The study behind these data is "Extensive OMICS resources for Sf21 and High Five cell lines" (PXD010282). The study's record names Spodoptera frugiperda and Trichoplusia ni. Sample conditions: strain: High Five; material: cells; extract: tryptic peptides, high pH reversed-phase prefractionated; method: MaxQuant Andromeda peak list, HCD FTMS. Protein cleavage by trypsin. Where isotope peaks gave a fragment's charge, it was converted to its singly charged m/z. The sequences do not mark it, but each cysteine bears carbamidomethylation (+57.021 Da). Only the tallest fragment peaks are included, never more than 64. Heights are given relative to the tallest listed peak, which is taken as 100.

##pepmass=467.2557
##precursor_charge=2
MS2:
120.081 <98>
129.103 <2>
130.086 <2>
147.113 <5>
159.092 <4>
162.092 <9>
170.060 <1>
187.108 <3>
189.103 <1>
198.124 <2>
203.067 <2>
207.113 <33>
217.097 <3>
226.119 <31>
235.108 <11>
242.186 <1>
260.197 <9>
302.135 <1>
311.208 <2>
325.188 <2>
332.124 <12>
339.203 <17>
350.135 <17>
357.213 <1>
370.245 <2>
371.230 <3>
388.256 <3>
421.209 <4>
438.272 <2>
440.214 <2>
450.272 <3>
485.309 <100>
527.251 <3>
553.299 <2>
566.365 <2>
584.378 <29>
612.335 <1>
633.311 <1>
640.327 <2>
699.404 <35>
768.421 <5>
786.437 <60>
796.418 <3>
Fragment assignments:
- 147.113: y1
- 260.197: y2
- 388.256: y3
- 485.309: y4
- 584.378: y5
- 699.404: y6
- 786.437: y7
- 235.108: b2
- 350.135: b3
- 129.103: y1-H2O
- 130.086: y1-NH3
- 242.186: y2-H2O
- 370.245: y3-H2O
- 371.230: y3-NH3
- 768.421: y7-H2O
- 217.097: b2-H2O
- 332.124: b3-H2O
- 207.113: a2
- 198.124: internal-PQ-CO
- 203.067: internal-SD
- 226.119: internal-PQ
- 302.135: internal-SDV
- 325.188: internal-VPQ
- 339.203: internal-PQI
- 438.272: internal-VPQI
- 440.214: internal-DVPQ
- 120.081: immonium F
Peptide: FSDVPQIK - 99%
Mods: none
Chemical formula: C43H68N10O13
Theoretical neutral mass: 932.4967 Da
Bond coverage: 7 of 7
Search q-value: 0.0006
Precursor neutral mass: 932.497 Da